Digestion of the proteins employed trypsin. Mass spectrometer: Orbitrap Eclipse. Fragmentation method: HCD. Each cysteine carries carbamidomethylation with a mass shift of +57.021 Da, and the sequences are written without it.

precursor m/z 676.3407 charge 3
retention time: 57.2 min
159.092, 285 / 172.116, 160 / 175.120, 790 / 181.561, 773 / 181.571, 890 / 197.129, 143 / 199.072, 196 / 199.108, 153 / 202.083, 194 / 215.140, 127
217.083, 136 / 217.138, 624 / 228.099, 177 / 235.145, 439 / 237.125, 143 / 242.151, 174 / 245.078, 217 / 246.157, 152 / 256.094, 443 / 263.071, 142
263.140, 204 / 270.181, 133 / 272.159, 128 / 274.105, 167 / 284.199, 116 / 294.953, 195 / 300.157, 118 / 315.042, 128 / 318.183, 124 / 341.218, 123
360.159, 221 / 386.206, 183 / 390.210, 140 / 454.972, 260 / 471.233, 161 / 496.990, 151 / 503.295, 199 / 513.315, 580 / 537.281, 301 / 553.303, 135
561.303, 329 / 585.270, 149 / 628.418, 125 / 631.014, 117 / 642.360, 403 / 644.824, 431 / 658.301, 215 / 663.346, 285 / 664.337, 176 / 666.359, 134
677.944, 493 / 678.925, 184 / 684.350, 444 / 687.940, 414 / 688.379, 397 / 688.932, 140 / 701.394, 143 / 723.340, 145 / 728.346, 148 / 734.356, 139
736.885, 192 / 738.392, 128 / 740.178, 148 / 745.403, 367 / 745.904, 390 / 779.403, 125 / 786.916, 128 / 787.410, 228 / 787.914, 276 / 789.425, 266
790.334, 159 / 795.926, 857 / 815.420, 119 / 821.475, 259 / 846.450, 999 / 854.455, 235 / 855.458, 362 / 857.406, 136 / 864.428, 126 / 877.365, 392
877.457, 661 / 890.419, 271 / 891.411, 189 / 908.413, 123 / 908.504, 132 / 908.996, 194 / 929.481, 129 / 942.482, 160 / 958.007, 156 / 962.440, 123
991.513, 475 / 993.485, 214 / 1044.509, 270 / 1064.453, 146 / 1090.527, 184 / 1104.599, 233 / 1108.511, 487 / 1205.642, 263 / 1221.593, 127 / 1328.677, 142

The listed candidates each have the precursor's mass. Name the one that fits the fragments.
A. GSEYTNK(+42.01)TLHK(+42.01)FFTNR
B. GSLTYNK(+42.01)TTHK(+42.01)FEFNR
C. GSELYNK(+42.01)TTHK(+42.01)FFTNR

A.

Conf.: 0.90
Peak assignments:
y1: 175.120
b3-H2O: 256.094
b3: 274.105
int. TNK(+42.01): 386.206
y3: 390.210
y4: 537.281
y5: 684.350
y10²⁺: 688.379
y11-NH3²⁺: 736.885
y11²⁺: 745.403
y11²⁺ 13C: 745.904
y12-H2O²⁺: 786.916
y12-NH3²⁺: 787.410
y12-NH3²⁺ 13C: 787.914
y12²⁺: 795.926
y6: 854.455
y13²⁺: 877.457
y7: 991.513
y8: 1104.599
y9: 1205.642